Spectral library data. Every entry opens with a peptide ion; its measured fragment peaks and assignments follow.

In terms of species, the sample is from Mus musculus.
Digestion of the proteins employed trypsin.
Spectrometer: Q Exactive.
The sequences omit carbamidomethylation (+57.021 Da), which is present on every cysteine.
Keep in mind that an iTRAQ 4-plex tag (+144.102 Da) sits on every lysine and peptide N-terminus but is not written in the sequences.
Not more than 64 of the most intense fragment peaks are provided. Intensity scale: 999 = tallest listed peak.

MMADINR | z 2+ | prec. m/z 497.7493
104.05	21	immonium M
110.07	115	?
112.09	40	immonium R-NH3
120.08	37	?
136.08	38	?
145.11	241	cleaved tag
145.11	59	?
158.09	102	y1-NH3+
175.12	422	y1+
201.12	31	DI-CO internal
202.13	45	?
212.10	22	?
215.11	22	?
228.13	22	IN internal
229.12	22	DI internal
235.09	30	?
238.08	27	?
246.16	32	?
248.15	86	a1+
255.11	64	?
255.15	33	?
260.14	24	?
263.09	46	?
272.14	173	y2-NH3+
274.15	31	?
276.15	150	b1+
289.16	51	y2+
291.21	153	?
315.22	24	?
318.11	94	MAD internal
334.13	23	?
348.24	31	?
362.25	25	?
368.19	34	?
385.22	77	y3-NH3+
392.26	36	?
402.25	609	y3+
403.20	29	?
404.30	47	?
407.19	60	b2+
431.20	22	MADI internal
432.26	22	?
449.15	97	?
466.26	38	?
478.23	89	b3+
489.24	22	parent-NH3++
500.25	30	y4-NH3+
517.27	78	y4+
534.24	22	?
539.27	22	?
588.31	176	y5+
592.25	25	?
593.26	497	b4+
623.83	26	?
678.34	22	a5+
702.32	32	y6-NH3+
706.34	40	b5+
719.35	450	y6+
734.42	29	?
787.41	23	?
833.36	65	?
849.45	38	?
849.52	36	?
850.39	999	?
Certainty: 99%

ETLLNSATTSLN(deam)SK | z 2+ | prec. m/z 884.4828
110.07	21	?
138.05	29	?
145.11	100	cleaved tag
175.12	28	?
179.05	13	?
202.08	18	NS internal
215.14	13	TL internal
228.13	15	LN internal
228.18	14	?
246.16	83	a1+
272.12	17	?
272.17	48	?
273.17	30	?
274.15	133	b1+
291.21	183	y1+
301.20	14	?
325.15	12	?
331.17	27	?
347.20	33	a2+
357.19	56	b2-H2O+
360.24	36	y2-H2O+
372.24	22	?
374.25	16	?
375.20	236	b2+
376.24	26	?
377.24	34	?
378.25	999	y2+
383.20	13	?
416.26	62	?
438.28	12	?
442.28	27	?
444.26	140	?
447.27	17	?
460.29	155	a3+
469.15	13	?
470.27	50	b3-H2O+
474.27	12	?
475.27	29	y3-H2O+
476.25	17	y3-NH3+
486.28	26	?
488.28	346	b3+
491.27	17	?
493.27	248	y3+
573.37	41	a4+
601.37	133	b4+
606.36	49	y4+
670.39	18	?
693.39	49	y5+
697.40	13	b5-H2O+
715.41	92	b5+
774.45	12	a6+
776.42	13	y6-H2O+
784.43	34	b6-H2O+
794.44	42	y6+
802.44	40	b6+
855.47	39	b7-H2O+
873.48	13	b7+
895.48	39	y7+
956.52	17	b8-H2O+
966.52	27	y8+
1053.55	22	y9+
1150.59	16	?
1167.59	26	y10+
1280.67	14	y11+
Certainty: 99%

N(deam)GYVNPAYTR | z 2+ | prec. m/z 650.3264
110.07	299	?
120.08	78	?
136.08	349	immonium Y
145.11	476	cleaved tag
158.09	207	y1-NH3+
159.09	106	?
161.10	195	?
163.12	256	?
169.10	126	?
175.12	979	y1+
188.15	416	?
212.10	102	?
228.18	78	?
232.14	83	a1+
246.16	97	?
258.19	94	?
259.14	119	y2-NH3+
260.14	586	b1+
265.12	85	?
274.15	138	?
283.14	100	NPA internal
289.21	102	?
291.21	727	?
317.16	184	b2+
332.16	116	PAY internal
361.20	479	?
388.20	317	?
391.18	458	?
402.25	83	?
404.30	205	?
422.17	84	?
422.20	107	y3-NH3+
434.21	99	?
452.23	371	a3+
476.17	78	?
480.22	470	b3+
492.16	83	?
501.28	99	?
504.26	218	?
506.30	100	?
507.30	305	?
521.68	126	?
536.20	196	?
537.19	978	?
551.29	94	a4+
579.29	236	b4+
590.29	232	y5-NH3+
607.32	507	y5+
617.82	234	?
632.38	111	?
693.33	538	b5+
704.34	118	y6-NH3+
715.38	81	?
721.36	320	y6+
820.43	215	y7+
918.59	88	?
975.50	190	?
983.49	81	y8+
1040.52	813	y9+
1090.53	274	?
1109.53	98	?
1138.51	129	?
1155.54	999	?
1155.68	92	?
Certainty: 99%

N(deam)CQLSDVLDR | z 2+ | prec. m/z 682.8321
110.07	231	?
112.09	44	immonium R-NH3
120.08	99	?
136.08	67	?
145.11	153	cleaved tag
158.09	98	y1-NH3+
163.12	127	?
175.12	999	y1+
188.15	175	?
228.18	45	?
260.14	424	b1+
273.12	127	y2-NH3+
289.10	77	CQ internal
290.15	56	y2+
291.21	262	?
302.14	57	SDV internal
357.26	43	?
374.25	50	?
378.25	75	?
386.20	69	y3-NH3+
392.17	89	a2+
402.24	43	?
403.23	72	y3+
404.12	48	?
418.22	50	?
420.17	194	b2+
437.19	65	?
442.24	50	?
456.33	62	?
457.22	79	?
471.23	60	?
488.30	49	?
502.30	654	y4+
505.27	63	?
519.26	76	?
520.23	98	a3+
548.23	330	b3+
605.35	66	?
617.33	79	y5+
633.32	75	a4+
652.81	52	?
661.31	148	b4+
673.83	99	parent-H2O++
704.36	256	y6+
718.44	51	?
726.46	47	?
748.34	51	b5+
817.44	195	y7+
846.34	47	b6-NH3+
863.37	473	b6+
872.47	60	?
900.46	115	?
928.48	77	y8-NH3+
945.50	156	y8+
962.44	108	b7+
1088.51	68	y9-NH3+
1105.53	492	y9+
1131.51	49	?
1161.57	69	?
1174.55	59	?
1190.55	57	b9+
1202.54	94	?
1203.53	153	?
1220.56	678	?
Certainty: 99%